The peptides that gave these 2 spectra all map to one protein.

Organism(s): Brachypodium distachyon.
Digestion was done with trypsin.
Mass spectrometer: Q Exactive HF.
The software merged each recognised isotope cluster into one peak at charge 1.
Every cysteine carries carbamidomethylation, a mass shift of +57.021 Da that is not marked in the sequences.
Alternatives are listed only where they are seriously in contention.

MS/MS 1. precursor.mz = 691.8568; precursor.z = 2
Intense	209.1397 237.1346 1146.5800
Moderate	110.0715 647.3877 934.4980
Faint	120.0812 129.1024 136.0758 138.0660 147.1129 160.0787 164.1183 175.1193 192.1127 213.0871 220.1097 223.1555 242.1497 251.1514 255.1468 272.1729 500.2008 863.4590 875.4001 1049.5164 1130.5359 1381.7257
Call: HVPDATDIYVPR - 99%
Fragment annotation:
| m/z | ion |
|---|---|
| 175.1193 | y1 |
| 272.1729 | y2 |
| 647.3877 | y5 |
| 863.4590 | y7 |
| 934.4980 | y8 |
| 1049.5164 | y9 |
| 1146.5800 | y10 |
| 237.1346 | b2 |
| 255.1468 | y2-NH3 |
| 209.1397 | a2 |
| 213.0871 | internal-PD |
| 500.2008 | internal-PDATD |
| 110.0715 | immonium H |
| 136.0758 | immonium Y |

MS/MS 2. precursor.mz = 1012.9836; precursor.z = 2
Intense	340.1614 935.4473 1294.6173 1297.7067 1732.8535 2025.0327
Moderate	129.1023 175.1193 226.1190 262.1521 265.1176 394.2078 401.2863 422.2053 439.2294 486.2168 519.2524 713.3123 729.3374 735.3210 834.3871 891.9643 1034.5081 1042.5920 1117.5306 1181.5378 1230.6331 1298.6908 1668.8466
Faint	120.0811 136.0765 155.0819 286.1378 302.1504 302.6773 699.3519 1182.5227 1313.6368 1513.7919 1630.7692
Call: EYPGANVLM[Oxidation]VTVTDQESR - 99%
Fragment annotation:
| m/z | ion |
|---|---|
| 175.1193 | y1 |
| 262.1521 | y2 |
| 519.2524 | y4 |
| 735.3210 | y6 |
| 834.3871 | y7 |
| 935.4473 | y8 |
| 1034.5081 | y9 |
| 1181.5378 | y10 |
| 1294.6173 | y11 |
| 1732.8535 | y16 |
| 1230.6331 | y11-CH4SO |
| 1668.8466 | y16-CH4SO |
| 713.3123 | b7-H2O |
| 265.1176 | a2 |
| 226.1190 | internal-PGA |
| 340.1614 | internal-PGAN |
| 439.2294 | internal-PGANV |
| 136.0765 | immonium Y |

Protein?
Amine oxidase domain-containing protein (BRADI_3g20677v3, A0A0Q3I6A4).

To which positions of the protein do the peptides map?
EYPGANVLMVTVTDQESR (352-369), HVPDATDIYVPR (395-406).

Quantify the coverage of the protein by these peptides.
30 of 493 residues; coverage 6%.